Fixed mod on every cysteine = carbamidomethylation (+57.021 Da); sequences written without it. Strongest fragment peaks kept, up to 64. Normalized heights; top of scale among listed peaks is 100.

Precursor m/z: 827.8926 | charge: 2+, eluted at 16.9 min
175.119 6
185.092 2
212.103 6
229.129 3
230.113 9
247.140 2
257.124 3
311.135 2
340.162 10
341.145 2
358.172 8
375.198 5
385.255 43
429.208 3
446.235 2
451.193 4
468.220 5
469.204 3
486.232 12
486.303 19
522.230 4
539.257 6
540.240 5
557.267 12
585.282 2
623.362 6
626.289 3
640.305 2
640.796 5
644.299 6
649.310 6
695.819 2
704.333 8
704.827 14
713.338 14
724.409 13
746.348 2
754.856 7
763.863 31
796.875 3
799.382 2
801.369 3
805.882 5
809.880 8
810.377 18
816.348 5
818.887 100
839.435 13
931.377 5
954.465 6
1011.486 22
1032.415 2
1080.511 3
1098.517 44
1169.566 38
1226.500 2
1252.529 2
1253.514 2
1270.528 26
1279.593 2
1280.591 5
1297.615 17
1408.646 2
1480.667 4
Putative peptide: GATQQASGDDTHTPLR
Estimated probability: 0.99
PTMs: none
Elemental formula: C66H107N23O27
Error: -0.0 ppm
Share of listed intensity explained: 84%
Bond coverage: 14 of 15
Measured neutral mass: 1653.771 Da
Order not shown by the fragments: P14-L15
Ion assignments:
| m/z | ion |
|---|---|
| 818.887 | parent-H2O 2+ |
| 1098.517 | y10 |
| 385.255 | y3 |
| 763.863 | y14 2+ |
| 1270.528 | b13 |
| 1011.486 | y9 |
| 486.303 | y4 |
| 1297.615 | y12 |
| 704.827 | y13-NH3 2+ |
| 713.338 | y13 2+ |
| 724.409 | y6 |
| 839.435 | y7 |
| 557.267 | b6 |
| 486.232 | b5 |
| 340.162 | b4-H2O |
| 230.113 | b3 |
| 358.172 | b4 |
| 704.333 | y13-H2O 2+ |
| 754.856 | y14-H2O 2+ |
| 212.103 | b3-H2O |
| 175.119 | y1 |
| 649.310 | y12 2+ |
| 954.465 | y8 |
| 644.299 | b7 |
| 539.257 | b6-H2O |
| 623.362 | y5 |
| 1280.591 | y12-NH3 |
| 640.796 | y12-NH3 2+ |
| 540.240 | b6-NH3 |
| 816.348 | b9 |
| 931.377 | b10 |
| 468.220 | b5-H2O |
| 1480.667 | b15 |
| 257.124 | int QQ |
| 1080.511 | y10-H2O |
| 626.289 | b7-H2O |
| 429.208 | int ATQQ |
| 469.204 | b5-NH3 |
| 229.129 | int QQ-CO |
| 799.382 | y15 2+ |
| 1032.415 | b11 |
| 1408.646 | y13-NH3 |
| 1253.514 | b13-NH3 |
| 585.282 | y11 2+ |
| 640.305 | y12-H2O 2+ |
| 1279.593 | y12-H2O |
| 341.145 | b4-NH3 |
| 1252.529 | b13-H2O |

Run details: Sample conditions: run type: standard. Which fragmentation method? HCD. Source: synthetic peptides.